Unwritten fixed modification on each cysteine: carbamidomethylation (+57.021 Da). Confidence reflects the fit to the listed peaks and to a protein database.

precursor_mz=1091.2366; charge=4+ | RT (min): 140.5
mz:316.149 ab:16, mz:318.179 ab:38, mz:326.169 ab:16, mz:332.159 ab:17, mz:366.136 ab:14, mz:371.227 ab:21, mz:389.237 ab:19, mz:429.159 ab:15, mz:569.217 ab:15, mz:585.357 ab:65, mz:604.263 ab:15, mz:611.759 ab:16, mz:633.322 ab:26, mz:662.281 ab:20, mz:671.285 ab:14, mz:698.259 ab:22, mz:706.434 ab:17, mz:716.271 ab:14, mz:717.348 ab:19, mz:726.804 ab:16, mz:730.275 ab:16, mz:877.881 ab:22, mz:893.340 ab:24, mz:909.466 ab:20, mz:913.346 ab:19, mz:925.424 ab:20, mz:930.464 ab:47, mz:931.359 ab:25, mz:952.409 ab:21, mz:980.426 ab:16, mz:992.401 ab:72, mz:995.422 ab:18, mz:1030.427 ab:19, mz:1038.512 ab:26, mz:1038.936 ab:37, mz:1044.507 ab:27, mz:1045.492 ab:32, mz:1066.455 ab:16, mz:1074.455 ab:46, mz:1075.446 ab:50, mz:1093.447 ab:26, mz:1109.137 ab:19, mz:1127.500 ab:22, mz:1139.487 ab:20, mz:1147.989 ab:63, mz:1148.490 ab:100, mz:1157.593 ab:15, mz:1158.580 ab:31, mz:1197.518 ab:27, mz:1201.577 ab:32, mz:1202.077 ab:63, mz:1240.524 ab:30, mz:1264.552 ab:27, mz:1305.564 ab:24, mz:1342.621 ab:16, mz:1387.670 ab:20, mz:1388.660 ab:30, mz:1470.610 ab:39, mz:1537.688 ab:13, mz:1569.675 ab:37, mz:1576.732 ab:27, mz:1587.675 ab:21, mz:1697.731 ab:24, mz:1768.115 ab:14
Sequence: FVAISDLYEPTDDGTESQVFASSSYDATTHFETTCNDIK (90%)
Elemental formula: C189H277N45O72S
Calculated mass: 4360.9118 Da
Mass error: +1.3 ppm
Matched intensity: 33%
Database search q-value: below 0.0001
Protein match: Rab GDP dissociation inhibitor (GDI1, A0A671UIE1)
Protein positions: 414-452
Species: Sparus aurata
Residues whose order the peaks leave open: F1-A3, I4-D6, L7-Y8, P10-Q18, S23-D26, A27-T29, E32-K39
What each peak is: y5-H2O++ at 316.149; b3 at 318.179; internal VAIS at 371.227; internal PTDD at 429.159; b6 at 633.322; b8 at 909.466; y8 at 980.426; y17++ at 995.422; y18-NH3++ at 1030.427; b9 at 1038.512; y18++ at 1038.936; y19++ at 1074.455; y9 at 1127.500; y20-NH3++ at 1139.487; y20++ at 1147.989; y20++ iso1 at 1148.490; y21++ at 1197.518; y10 at 1264.552; y13 at 1537.688

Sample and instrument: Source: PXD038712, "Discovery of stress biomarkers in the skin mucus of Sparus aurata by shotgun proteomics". Organism of origin: Sparus aurata. Sample conditions: material: skin mucus; treatment: hypoxia. Enzyme used for proteolysis: trypsin. Instrument | Q Exactive.